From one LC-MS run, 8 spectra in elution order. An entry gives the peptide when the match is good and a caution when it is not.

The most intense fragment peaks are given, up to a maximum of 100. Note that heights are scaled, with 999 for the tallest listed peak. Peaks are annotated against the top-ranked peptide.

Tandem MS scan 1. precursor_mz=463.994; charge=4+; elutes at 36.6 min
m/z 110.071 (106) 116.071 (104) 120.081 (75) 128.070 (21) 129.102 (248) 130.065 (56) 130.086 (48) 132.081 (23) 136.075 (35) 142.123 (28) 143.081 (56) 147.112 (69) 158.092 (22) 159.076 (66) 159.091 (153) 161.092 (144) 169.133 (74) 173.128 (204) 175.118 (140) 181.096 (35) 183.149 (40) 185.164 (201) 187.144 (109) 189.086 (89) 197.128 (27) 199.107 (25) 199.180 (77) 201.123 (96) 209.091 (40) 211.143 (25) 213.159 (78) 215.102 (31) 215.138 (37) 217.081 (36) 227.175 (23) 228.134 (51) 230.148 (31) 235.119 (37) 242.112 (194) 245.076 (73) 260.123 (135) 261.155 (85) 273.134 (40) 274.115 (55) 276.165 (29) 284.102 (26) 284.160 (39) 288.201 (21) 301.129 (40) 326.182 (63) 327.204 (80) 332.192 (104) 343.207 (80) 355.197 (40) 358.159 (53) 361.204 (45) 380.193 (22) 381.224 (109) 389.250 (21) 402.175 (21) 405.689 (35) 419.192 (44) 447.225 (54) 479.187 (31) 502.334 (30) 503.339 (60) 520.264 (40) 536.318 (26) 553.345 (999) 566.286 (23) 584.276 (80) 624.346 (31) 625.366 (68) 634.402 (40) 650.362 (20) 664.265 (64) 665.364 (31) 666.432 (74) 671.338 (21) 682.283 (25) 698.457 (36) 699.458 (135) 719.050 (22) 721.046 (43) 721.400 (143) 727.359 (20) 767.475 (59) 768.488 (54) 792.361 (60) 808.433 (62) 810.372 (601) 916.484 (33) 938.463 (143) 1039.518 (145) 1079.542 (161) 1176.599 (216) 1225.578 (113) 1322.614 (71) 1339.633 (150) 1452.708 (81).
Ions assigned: 147.112 = y(1) +K, 332.192 = y(4) +GGA, 447.225 = y(5) +D, 584.276 = y(6) +H, 810.372 = y(8) +PE, 405.689 = y(8)^2, 938.463 = y(9) +K, 1039.518 = y(10) +T, 520.264 = y(10)^2, 1225.578 = y(11) +W, 1339.633 = y(12) +N, 1452.708 = y(13) +L, 189.086 = b(2) +TS, 129.102 = y(1)-H2O, 130.086 = y(1)-NH3, 201.123 = y(2)-NH3, 792.361 = y(8)-H2O, 1322.614 = y(12)-NH3, 284.160 = b(3)-H2O, 161.092 = a(2), 327.204 = internal VLN, 355.197 = internal KPE, 402.175 = internal NWT, 479.187 = internal PEHD, 110.071 = immonium H, 159.091 = immonium W
Likeliest peptide: TSLVLNWTKPEHDGGAK (prob. 99%)
Share of listed intensity explained: 34%

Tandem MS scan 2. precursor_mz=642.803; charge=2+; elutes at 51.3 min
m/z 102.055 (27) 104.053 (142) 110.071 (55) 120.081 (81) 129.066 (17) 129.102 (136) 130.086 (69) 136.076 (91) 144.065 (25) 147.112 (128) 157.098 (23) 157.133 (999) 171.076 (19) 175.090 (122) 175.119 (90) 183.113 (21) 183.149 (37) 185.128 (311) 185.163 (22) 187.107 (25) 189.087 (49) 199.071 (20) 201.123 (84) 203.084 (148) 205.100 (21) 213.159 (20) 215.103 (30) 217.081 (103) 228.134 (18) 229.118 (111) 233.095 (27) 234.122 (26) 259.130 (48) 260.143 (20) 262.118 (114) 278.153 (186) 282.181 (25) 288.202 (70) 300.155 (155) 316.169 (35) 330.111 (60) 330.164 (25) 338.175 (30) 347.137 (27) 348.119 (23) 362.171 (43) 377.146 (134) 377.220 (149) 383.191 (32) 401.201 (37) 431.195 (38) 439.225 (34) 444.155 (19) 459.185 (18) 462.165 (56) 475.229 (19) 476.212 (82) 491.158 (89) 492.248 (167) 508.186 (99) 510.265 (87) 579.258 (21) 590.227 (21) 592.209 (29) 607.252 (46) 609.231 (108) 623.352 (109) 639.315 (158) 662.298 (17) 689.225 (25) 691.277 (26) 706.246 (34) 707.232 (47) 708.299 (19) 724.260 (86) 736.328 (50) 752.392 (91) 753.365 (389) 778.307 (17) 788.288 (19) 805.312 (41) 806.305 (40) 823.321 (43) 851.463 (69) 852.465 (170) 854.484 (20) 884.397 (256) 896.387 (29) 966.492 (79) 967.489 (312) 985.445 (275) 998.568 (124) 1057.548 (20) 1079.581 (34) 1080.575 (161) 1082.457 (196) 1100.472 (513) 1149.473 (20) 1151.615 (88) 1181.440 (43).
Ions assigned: 147.112 = y(1) +K, 278.153 = y(2) +M, 377.220 = y(3) +V, 492.248 = y(4) +D, 639.315 = y(5) +F, 753.365 = y(6) +N, 884.397 = y(7) +M, 985.445 = y(8) +T, 1100.472 = y(9) +D, 185.128 = b(2) +AL, 300.155 = b(3) +D, 401.201 = b(4) +T, 129.102 = y(1)-H2O, 130.086 = y(1)-NH3, 260.143 = y(2)-H2O, 736.328 = y(6)-NH3, 1082.457 = y(9)-H2O, 383.191 = b(4)-H2O, 157.133 = a(2), 187.107 = internal DV-CO, 189.087 = internal DT-CO, 199.071 = internal DT-H2O, 201.123 = internal LD-CO, 205.100 = internal TM-CO, 215.103 = internal DV, 217.081 = internal DT, 229.118 = internal LD, 233.095 = internal TM, 234.122 = internal NF-CO, 262.118 = internal NF, 330.111 = internal DTM-H2O, 330.164 = internal LDT, 347.137 = internal TMN, 348.119 = internal DTM, 362.171 = internal FDV, 377.146 = internal NFD, 462.165 = internal DTMN, 476.212 = internal NFDV, 508.186 = internal MNFD, 104.053 = immonium M, 120.081 = immonium F
Likeliest peptide: ALDTMNFDVMK (prob. 99%)
Share of listed intensity explained: 63%
Probably co-isolated: MALDVEIATYR, 2+, precursor 641.33. Ions: 175.119 = y(1), 203.084 = b(2), 316.169 = b(3), 431.195 = b(4), 439.225 = y(3), 510.265 = y(4), 623.352 = y(5), 752.392 = y(6), 851.463 = y(7), 966.492 = y(8)

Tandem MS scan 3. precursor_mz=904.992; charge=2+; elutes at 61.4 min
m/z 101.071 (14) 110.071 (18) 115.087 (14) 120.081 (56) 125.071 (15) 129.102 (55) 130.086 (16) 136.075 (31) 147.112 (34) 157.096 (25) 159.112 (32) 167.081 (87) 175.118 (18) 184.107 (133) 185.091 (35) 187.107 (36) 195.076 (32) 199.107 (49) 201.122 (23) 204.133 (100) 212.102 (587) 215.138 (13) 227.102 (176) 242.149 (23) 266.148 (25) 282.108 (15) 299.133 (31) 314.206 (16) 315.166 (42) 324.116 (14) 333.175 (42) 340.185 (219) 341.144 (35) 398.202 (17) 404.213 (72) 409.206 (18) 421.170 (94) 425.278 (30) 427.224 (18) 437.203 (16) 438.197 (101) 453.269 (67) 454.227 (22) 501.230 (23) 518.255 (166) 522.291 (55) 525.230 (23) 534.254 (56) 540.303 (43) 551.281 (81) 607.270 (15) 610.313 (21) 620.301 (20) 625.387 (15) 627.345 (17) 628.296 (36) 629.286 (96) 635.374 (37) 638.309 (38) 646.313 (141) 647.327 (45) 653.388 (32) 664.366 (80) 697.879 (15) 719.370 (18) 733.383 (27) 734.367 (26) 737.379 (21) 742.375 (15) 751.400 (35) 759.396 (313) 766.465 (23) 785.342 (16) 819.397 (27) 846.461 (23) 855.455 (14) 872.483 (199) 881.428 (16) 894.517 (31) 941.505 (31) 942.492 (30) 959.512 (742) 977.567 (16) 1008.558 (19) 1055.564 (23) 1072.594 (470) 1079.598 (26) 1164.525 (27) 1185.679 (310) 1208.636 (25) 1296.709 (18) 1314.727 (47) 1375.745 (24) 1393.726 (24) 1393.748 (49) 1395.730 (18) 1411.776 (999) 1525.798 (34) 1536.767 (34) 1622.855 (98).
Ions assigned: 147.112 = y(1) +K, 204.133 = y(2) +G, 333.175 = y(3) +E, 404.213 = y(4) +A, 518.255 = y(5) +N, 646.313 = y(6) +Q, 759.396 = y(7) +L, 872.483 = y(8) +L, 959.512 = y(9) +S, 1072.594 = y(10) +L, 1185.679 = y(11) +L, 1314.727 = y(12) +E, 1411.776 = y(13) +P, 1622.855 = y(15) +PN, 855.455 = y(16)^2 +S, 187.107 = b(2) +VS, 398.202 = b(4) +PN, 737.379 = b(7) +PEL, 129.102 = y(1)-H2O, 130.086 = y(1)-NH3, 315.166 = y(3)-H2O, 501.230 = y(5)-NH3, 628.296 = y(6)-H2O, 629.286 = y(6)-NH3, 742.375 = y(7)-NH3, 941.505 = y(9)-H2O, 942.492 = y(9)-NH3, 1055.564 = y(10)-NH3, 1296.709 = y(12)-H2O, 697.879 = y(13)-NH3^2, 266.148 = b(3)-H2O, 607.270 = b(6)-NH3, 719.370 = b(7)-H2O, 159.112 = a(2), 157.096 = internal SP-CO, 167.081 = internal SP-H2O, 184.107 = internal PN-CO, 185.091 = internal SP, 199.107 = internal PE-CO, 201.122 = internal LS, 212.102 = internal PN, 227.102 = internal PE, 242.149 = internal LQ, 299.133 = internal SPN, 314.206 = internal LLS, 340.185 = internal PEL, 341.144 = internal NPE, 438.197 = internal PNPE, 453.269 = internal PELL, 454.227 = internal NPEL, 540.303 = internal PELLS, 551.281 = internal PNPEL, 653.388 = internal PELLSL, 664.366 = internal PNPELL, 101.071 = immonium Q
Likeliest peptide: VSPNPELLSLLQNAEGK (prob. 99%)
Share of listed intensity explained: 83%

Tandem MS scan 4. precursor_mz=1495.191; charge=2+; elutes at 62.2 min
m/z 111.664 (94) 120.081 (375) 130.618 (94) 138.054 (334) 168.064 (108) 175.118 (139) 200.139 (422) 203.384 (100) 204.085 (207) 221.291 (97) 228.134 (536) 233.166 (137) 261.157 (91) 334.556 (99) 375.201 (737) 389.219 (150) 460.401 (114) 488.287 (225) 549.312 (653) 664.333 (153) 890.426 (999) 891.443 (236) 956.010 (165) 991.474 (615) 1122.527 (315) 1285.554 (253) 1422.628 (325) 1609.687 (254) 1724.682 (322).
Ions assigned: 175.118 = y(1) +R, 549.312 = y(4) +FVQ, 664.333 = y(5) +D, 890.426 = y(7) +PE, 991.474 = y(8) +T, 1122.527 = y(9) +M, 1422.628 = y(11) +HY, 228.134 = b(2) +NI, 375.201 = b(3) +F, 488.287 = b(4) +L, 1285.554 = b(22)-H2O^2, 200.139 = a(2), 233.166 = internal IF-CO, 261.157 = internal IF, 389.219 = internal FLQ, 120.081 = immonium F
Likeliest peptide: NIFLQYASTEVDGEHYMTPEDFVQR (prob. 90%)
Share of listed intensity explained: 73%

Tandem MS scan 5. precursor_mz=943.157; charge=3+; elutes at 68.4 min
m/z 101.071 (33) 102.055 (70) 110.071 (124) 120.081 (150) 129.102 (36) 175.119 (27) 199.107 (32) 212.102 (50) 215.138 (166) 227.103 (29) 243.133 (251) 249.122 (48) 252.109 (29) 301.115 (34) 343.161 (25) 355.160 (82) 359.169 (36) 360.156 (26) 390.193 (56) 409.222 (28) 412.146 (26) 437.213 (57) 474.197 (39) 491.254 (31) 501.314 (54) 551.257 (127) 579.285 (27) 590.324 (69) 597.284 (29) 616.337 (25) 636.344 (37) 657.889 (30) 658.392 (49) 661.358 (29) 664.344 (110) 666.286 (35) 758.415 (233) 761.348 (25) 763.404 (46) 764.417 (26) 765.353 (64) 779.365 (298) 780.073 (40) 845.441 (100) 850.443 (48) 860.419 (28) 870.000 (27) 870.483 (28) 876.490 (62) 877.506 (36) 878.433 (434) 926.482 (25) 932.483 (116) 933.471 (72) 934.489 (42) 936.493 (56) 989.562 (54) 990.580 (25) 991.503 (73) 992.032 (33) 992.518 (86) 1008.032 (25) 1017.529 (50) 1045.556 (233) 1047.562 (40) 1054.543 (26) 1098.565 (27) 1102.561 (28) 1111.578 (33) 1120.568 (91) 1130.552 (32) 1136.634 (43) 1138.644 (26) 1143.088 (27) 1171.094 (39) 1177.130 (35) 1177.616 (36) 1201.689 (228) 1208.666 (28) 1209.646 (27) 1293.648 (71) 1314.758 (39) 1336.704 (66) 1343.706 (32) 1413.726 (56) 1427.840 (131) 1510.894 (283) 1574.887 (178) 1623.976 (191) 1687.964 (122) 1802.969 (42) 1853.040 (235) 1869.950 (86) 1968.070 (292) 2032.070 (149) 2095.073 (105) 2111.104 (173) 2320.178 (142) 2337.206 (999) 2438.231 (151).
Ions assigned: 501.314 = y(4), 616.337 = y(5) +D, 763.404 = y(6) +F, 876.490 = y(7) +L, 989.562 = y(8) +L, 1136.634 = y(9) +F, 1336.704 = y(11) +EA, 1869.950 = y(15), 992.032 = y(16)^2 +I, 2111.104 = y(17) +Q, 1120.568 = y(18)^2 +E, 2337.206 = y(19) +P, 2438.231 = y(20) +T, 243.133 = b(2) +IE, 390.193 = b(3) +F, 491.254 = b(4) +T, 129.102 = y(1)-H2O, 926.482 = y(15)-H2O^2, 1047.562 = y(17)-NH3^2, 1111.578 = y(18)-H2O^2, 2320.178 = y(19)-NH3, 215.138 = a(2), 355.160 = internal PEQ, 597.284 = internal PEQIE, 101.071 = immonium Q, 102.055 = immonium E, 120.081 = immonium F
Likeliest peptide: IEFTPEQIEEFKEAFLLFDRTPK (prob. 99%)
Share of listed intensity explained: 34%

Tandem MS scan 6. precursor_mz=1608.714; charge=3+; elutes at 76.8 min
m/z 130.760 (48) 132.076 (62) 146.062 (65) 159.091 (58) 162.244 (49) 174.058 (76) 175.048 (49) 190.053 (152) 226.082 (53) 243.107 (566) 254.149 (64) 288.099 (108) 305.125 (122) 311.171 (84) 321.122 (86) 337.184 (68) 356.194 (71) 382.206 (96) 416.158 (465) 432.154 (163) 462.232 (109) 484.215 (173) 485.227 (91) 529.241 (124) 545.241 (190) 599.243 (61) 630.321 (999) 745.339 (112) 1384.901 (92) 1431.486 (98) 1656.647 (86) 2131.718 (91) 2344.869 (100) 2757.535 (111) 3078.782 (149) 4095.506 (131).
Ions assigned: 462.232 = y(3) +WEK, 630.321 = y(5) +PA, 174.058 = b(1) +(ac)-M, 288.099 = b(2) +N, 416.158 = b(3) +Q, 529.241 = b(4) +I, 146.062 = a(1), 243.107 = internal NQ, 254.149 = internal PGV, 356.194 = internal NQI, 382.206 = internal PGVQ, 484.215 = internal PAWE, 159.091 = immonium W
Likeliest peptide: (ac)-MNQIEPGVQYNYVYDEDEYM(ox)IQEEEWDRDLLLDPAWEK (prob. 55%) / something unlisted (prob. 45%)

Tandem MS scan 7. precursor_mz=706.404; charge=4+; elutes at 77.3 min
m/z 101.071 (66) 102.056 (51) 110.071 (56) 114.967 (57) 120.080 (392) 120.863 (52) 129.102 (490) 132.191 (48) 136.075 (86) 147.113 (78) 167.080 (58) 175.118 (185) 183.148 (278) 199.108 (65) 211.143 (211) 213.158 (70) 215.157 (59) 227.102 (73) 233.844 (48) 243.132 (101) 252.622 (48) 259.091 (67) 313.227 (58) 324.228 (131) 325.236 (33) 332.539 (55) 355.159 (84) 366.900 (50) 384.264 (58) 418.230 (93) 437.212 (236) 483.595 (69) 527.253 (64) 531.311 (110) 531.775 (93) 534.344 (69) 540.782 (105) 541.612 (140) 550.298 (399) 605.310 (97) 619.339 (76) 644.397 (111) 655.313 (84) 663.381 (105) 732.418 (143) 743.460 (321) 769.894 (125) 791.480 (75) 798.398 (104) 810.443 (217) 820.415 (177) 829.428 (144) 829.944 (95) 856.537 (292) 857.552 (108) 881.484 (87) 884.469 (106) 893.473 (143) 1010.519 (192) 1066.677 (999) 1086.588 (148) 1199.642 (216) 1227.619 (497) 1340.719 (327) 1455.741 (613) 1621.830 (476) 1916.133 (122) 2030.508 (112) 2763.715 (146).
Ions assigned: 147.113 = y(1) +K, 418.230 = y(4) +EAA, 531.311 = y(5) +I, 644.397 = y(6) +L, 743.460 = y(7) +V, 856.537 = y(8) +L, 1066.677 = y(10) +PL, 313.227 = b(3) +KAI, 791.480 = b(7), 540.782 = b(10)^2 +SDS, 1227.619 = b(11) +F, 1340.719 = b(12) +L, 1455.741 = b(13) +D, 829.428 = b(15)^2 +TT, 129.102 = y(1)-H2O, 531.775 = b(10)-H2O^2, 605.310 = b(11)-H2O^2, 769.894 = b(14)-H2O^2, 820.415 = b(15)-H2O^2, 1199.642 = a(11), 183.148 = internal PL-CO, 211.143 = internal PL, 213.158 = internal LV, 243.132 = internal IE, 324.228 = internal PLL, 102.056 = immonium E, 110.071 = immonium H, 120.080 = immonium F
Likeliest peptide: KAIIDHISDSFLDTTVPLLVLIEAAK (prob. 99%)
Share of listed intensity explained: 58%

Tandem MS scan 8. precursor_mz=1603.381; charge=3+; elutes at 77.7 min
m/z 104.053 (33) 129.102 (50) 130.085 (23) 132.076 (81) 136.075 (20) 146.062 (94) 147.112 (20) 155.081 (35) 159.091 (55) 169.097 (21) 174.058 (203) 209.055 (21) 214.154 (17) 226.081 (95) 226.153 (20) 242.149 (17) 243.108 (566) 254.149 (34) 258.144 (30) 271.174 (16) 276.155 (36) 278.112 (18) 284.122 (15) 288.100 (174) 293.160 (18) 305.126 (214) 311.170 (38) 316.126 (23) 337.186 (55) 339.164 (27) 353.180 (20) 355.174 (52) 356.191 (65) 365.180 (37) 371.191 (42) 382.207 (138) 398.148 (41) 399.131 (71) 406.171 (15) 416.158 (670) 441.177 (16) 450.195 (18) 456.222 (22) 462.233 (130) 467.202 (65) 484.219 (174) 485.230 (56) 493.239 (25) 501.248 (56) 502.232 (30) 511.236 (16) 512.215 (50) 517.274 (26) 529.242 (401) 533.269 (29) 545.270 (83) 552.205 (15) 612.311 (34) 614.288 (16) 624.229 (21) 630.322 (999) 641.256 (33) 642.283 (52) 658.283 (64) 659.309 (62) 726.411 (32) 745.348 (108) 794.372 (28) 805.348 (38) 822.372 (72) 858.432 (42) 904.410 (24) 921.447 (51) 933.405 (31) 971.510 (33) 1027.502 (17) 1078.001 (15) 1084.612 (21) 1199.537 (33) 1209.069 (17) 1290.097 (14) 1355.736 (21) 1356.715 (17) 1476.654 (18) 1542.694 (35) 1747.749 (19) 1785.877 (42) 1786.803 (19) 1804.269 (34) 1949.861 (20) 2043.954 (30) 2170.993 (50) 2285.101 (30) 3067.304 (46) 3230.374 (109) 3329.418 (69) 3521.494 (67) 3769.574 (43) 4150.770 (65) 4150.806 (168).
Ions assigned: 147.112 = y(1) +K, 276.155 = y(2) +E, 462.233 = y(3) +W, 533.269 = y(4) +A, 630.322 = y(5) +P, 745.348 = y(6) +D, 858.432 = y(7) +L, 971.510 = y(8) +L, 1355.736 = y(11) +RDL, 1785.877 = y(14) +EWD, 2043.954 = y(16) +EE, 2285.101 = y(18) +IQ, 1290.097 = y(20)^2 +YM, 1476.654 = y(23)^2 +EDE, 3230.374 = y(25) +YD, 4150.806 = y(33), 174.058 = b(1) +(ac)-M, 288.100 = b(2) +N, 416.158 = b(3) +Q, 529.242 = b(4) +I, 658.283 = b(5) +E, 129.102 = y(1)-H2O, 130.085 = y(1)-NH3, 258.144 = y(2)-H2O, 612.311 = y(5)-H2O, 1078.001 = y(17)-NH3^2, 398.148 = b(3)-H2O, 399.131 = b(3)-NH3, 511.236 = b(4)-H2O, 512.215 = b(4)-NH3, 641.256 = b(5)-NH3, 146.062 = a(1), 501.248 = a(4), 155.081 = internal PG, 169.097 = internal PA, 214.154 = internal QI-CO, 242.149 = internal QI, 243.108 = internal NQ, 254.149 = internal PGV, 278.112 = internal YN, 284.122 = internal EPG, 316.126 = internal EW, 353.180 = internal QIE-H2O, 355.174 = internal PAW, 356.191 = internal NQI, 371.191 = internal QIE, 382.207 = internal PGVQ, 406.171 = internal QYN, 441.177 = internal YNY, 484.219 = internal PAWE, 485.230 = internal NQIE, 502.232 = internal MIQE, 545.270 = internal PGVQY, 659.309 = internal PGVQYN, 104.053 = immonium M, 136.075 = immonium Y, 159.091 = immonium W
Likeliest peptide: (ac)-MNQIEPGVQYNYVYDEDEYMIQEEEWDRDLLLDPAWEK (prob. 99%)
Share of listed intensity explained: 76%

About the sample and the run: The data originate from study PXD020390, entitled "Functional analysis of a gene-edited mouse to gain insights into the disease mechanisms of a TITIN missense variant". The analysed material came from Mus musculus. The study characterises a CRISPR-edited mouse carrying the titin A178D missense variant, which is linked to non-compaction and dilated cardiomyopathy, to find the disease mechanism. Unsupervised proteomics compared hearts from wild-type and homozygous A178D littermates, with the myofilament and cytoplasmic protein fractions analysed separately. Heart proteins fractionated into myofilament and cytoplasmic fractions; digestion on S-Trap 96-well plates following the manufacturer's protocol; LC-MS/MS on a Q Exactive. The sample: material: heart. Protease for the digest: trypsin. Instrument = Q Exactive.